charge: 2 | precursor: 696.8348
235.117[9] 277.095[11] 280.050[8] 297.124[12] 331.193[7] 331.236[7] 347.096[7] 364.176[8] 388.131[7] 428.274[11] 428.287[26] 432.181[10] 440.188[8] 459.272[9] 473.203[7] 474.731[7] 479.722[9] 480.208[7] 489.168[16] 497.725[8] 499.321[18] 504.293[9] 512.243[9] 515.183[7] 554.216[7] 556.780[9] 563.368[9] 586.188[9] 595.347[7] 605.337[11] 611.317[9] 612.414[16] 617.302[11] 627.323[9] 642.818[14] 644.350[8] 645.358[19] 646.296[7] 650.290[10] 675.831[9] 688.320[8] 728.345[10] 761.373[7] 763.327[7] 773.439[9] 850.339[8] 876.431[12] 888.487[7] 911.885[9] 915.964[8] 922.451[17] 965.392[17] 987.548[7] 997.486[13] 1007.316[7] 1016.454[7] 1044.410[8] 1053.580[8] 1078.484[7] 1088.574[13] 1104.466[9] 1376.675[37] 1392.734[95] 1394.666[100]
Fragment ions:
- y3 +IAK, 331.236
- y4 +P, 428.287
- y5 +A, 499.321
- y6 +L, 612.414
- y9 +TNC[+57.0215], 987.548
- y10 +T, 1088.574
- b9, 965.392
- b4-H2O, 388.131
- b5-H2O, 489.168
- b10-H2O, 1044.410
- a3, 277.095
- parent-NH3++, 688.320
Shortlist: {"GSC[+57.0215]TTNC[+57.0215]LAPIAK": "99%"}
Calculated mass: 1391.6537 Da | Mass error: +1.0 ppm | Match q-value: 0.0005 | Observed mass: 1391.655 Da | Peptide ends: one end was not made by the enzyme | Order not shown by the fragments: G1-C3, T5-C7, I11-K13

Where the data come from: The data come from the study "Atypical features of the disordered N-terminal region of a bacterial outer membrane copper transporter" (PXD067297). Source species: Caulobacter vibrioides NA1000. Enzyme: trypsin. The measurements were made on timsTOF Pro.